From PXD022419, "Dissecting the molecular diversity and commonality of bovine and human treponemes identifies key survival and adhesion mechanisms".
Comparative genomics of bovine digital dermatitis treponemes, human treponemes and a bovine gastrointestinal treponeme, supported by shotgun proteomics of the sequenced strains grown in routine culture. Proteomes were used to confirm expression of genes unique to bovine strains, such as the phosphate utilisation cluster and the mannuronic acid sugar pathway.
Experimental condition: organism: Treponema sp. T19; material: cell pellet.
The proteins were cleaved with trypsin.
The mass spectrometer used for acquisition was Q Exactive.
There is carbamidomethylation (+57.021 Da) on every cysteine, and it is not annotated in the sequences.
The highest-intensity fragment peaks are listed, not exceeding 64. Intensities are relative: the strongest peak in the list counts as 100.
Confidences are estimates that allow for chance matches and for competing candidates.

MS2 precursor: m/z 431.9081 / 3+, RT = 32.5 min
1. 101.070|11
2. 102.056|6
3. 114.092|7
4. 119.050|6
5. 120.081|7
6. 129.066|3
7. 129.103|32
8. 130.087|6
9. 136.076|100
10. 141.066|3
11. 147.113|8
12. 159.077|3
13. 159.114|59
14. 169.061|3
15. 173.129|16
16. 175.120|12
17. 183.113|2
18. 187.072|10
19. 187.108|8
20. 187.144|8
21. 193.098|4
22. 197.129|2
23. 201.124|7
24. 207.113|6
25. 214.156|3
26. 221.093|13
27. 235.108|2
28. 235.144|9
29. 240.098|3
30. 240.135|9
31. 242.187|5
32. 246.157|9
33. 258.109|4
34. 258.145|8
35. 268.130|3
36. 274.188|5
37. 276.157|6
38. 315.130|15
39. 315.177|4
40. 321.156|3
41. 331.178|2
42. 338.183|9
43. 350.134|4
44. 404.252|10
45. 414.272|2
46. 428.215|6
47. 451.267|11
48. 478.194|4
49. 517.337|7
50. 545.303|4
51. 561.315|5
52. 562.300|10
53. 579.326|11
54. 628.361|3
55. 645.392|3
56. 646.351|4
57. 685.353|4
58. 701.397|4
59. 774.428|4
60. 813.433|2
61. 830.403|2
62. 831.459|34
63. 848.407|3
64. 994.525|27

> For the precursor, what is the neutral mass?
1292.702 Da. Working: subtract the proton mass 1.00728 from the m/z, then multiply by 3.

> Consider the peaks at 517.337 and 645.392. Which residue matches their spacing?
The gap amounts to 128.055; the matching residue is glutamine (Q) at residue mass 128.059.

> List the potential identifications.
ISVYGEQLKEK (99%)

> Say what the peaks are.
147.113 -> y1 +K; 276.157 -> y2 +E; 404.252 -> y3 +K; 517.337 -> y4 +L; 645.392 -> y5 +Q; 831.459 -> y7 +GE; 994.525 -> y8 +Y; 201.124 -> b2 +IS; 129.103 -> y1-H2O; 130.087 -> y1-NH3; 258.145 -> y2-H2O; 183.113 -> b2-H2O; 173.129 -> a2; 159.077 -> internal GE-CO; 159.114 -> internal SV-CO; 169.061 -> internal GE-H2O; 187.072 -> internal GE; 187.108 -> internal SV; 193.098 -> internal YG-CO; 221.093 -> internal YG; 240.098 -> internal EQ-H2O; 242.187 -> internal LK; 258.109 -> internal EQ; 315.130 -> internal GEQ; 350.134 -> internal YGE; 428.215 -> internal GEQL; 478.194 -> internal YGEQ; 101.070 -> immonium Q; 102.056 -> immonium E; 136.076 -> immonium Y